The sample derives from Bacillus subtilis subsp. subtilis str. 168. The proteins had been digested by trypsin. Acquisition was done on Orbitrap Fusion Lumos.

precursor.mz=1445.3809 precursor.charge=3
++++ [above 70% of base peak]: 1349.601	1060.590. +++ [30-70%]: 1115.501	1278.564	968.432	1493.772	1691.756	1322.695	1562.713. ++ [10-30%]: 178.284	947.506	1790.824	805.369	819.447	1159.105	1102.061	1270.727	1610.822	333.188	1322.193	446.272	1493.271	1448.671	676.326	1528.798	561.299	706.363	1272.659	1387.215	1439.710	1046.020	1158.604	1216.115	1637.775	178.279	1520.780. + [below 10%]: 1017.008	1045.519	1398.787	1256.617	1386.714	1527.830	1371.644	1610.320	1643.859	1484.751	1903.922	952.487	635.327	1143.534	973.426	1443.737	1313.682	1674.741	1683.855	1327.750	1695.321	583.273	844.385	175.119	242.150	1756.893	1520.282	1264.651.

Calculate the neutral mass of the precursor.
4333.121 Da. Working: subtract the proton mass 1.00728 from the m/z, then multiply by 3.

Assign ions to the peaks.
175.119: y1
333.188: y3
446.272: y4
561.299: y5
676.326: y6
805.369: y7
968.432: y8
1115.501: y9
1278.564: y10
1349.601: y11
1448.671: y12
1562.713: y13
1691.756: y14
1790.824: y15
1903.922: y16
1637.775: y29++
242.150: b2
635.327: b6
706.363: b7
819.447: b8
947.506: b9
1060.590: b10
1270.727: b12
1327.750: b13
1398.787: b14
1527.830: b15
1756.893: b17
952.487: b18++
1017.008: b19++
1045.519: b20++
1102.061: b21++
1158.604: b22++
1216.115: b23++
1272.659: b24++
1322.193: b25++
1386.714: b26++
1443.737: b27++
1493.271: b28++
1528.798: b29++
1610.320: b30++
1683.855: b31++
1674.741: y14-NH3
1313.682: b25-NH3++
1484.751: b28-NH3++
1520.282: b29-NH3++
1439.710: p-NH3+++
583.273: int. PIGAED
1046.020: b20++ isotope
1159.105: b22++ isotope
1322.695: b25++ isotope
1387.215: b26++ isotope
1493.772: b28++ isotope
1520.780: b29-NH3++ isotope
1610.822: b30++ isotope

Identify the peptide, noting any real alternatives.
1) LQANAHAIQLPIGAEDNFEGIIDLVENVAYFYEDDLGTR (confidence 99%)

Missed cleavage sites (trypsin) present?
No site was missed.

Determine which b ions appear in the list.
b2, b6, b7, b8, b9, b10, b12, b13, b14, b15, b17, b18, b19, b20, b21, b22, b23, b24, b25, b26, b27, b28, b29, b30 and b31.